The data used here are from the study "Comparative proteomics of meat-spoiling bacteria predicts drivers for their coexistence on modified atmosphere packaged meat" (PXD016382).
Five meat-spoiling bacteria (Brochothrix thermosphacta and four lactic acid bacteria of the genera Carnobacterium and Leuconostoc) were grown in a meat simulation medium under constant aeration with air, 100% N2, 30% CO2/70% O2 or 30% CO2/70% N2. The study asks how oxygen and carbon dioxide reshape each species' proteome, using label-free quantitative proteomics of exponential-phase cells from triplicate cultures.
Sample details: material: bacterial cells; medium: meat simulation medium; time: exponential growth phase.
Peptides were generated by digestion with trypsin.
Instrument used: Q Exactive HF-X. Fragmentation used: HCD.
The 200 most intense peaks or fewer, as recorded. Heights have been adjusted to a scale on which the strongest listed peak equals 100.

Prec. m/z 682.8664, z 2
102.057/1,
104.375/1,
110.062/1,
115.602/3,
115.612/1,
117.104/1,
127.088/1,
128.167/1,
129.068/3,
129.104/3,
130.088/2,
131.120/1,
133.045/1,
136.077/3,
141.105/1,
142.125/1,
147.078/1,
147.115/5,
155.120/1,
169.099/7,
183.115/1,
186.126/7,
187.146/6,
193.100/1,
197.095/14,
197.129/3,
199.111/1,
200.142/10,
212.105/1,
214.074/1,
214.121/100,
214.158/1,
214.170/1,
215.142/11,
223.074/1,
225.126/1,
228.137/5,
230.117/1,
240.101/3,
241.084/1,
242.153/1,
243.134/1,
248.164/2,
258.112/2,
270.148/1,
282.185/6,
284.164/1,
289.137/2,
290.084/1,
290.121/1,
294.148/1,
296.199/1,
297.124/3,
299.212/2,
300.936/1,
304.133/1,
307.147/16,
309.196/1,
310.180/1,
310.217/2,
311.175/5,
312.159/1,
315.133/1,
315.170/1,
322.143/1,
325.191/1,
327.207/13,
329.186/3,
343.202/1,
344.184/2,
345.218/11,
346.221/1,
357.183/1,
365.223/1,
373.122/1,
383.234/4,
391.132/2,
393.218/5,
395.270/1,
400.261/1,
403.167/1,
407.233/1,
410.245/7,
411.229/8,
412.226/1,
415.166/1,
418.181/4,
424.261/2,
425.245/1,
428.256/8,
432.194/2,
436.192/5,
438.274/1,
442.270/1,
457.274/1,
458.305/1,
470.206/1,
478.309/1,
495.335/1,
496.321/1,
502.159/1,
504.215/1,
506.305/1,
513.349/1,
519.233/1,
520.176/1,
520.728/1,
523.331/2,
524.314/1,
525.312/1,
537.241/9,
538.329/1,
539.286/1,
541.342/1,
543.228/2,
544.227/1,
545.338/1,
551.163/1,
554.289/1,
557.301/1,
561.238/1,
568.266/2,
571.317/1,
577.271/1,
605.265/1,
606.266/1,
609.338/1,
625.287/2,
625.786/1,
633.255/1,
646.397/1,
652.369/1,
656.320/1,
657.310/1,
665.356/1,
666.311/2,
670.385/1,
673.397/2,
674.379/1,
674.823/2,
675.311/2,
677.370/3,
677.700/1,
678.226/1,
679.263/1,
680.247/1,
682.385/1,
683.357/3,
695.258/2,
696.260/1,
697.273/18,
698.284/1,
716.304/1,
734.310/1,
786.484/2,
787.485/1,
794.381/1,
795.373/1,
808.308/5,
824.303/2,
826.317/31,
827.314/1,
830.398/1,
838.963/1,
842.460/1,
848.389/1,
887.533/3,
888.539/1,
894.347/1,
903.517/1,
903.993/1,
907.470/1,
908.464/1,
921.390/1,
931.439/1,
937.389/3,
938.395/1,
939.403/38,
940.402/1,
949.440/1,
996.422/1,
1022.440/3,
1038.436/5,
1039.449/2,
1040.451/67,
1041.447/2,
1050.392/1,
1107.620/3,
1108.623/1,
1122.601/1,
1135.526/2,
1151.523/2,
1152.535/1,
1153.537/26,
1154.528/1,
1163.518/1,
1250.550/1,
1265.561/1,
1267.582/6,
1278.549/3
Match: EQGYTIQSIPTK
Confidence: probable
Mods: none
Bond coverage: 10 of 11
Protein match: Glutathione biosynthesis bifunctional protein GshAB (gshAB, A0AAW9KDN7)
Protein positions: 642-653
Taxon: Carnobacterium maltaromaticum
Interpreted peaks: 102.06: a1; 129.10: y1-H2O; 130.09: y1-NH3; 136.08: immonium Y; 147.12: y1; 230.12: a2; 240.10: b2-H2O; 241.08: b2-NH3; 248.16: y2; 258.11: b2; 297.12: b3-H2O; 315.13: b3; 327.21: y3-H2O; 345.22: y3; 346.22: y3 isotope; 458.31: y4; 545.34: y5; 561.24: b5-H2O; 609.34: y11-H2O++; 673.40: y6; 675.31: b6-NH3; 786.48: y7; 787.49: y7 isotope; 887.53: y8; 888.54: y8 isotope; 1107.62: y10; 1108.62: y10 isotope
Likely co-fragmented peptide: VNITLEC(cam)TEC(cam)K (2+), giving 214.12: b2; 307.15: y2; 428.26: b4; 436.19: y3; 537.24: y4; 541.34: b5; 670.39: b6; 697.27: y5; 826.32: y6; 939.40: y7; 1040.45: y8; 1153.54: y9; 1267.58: y10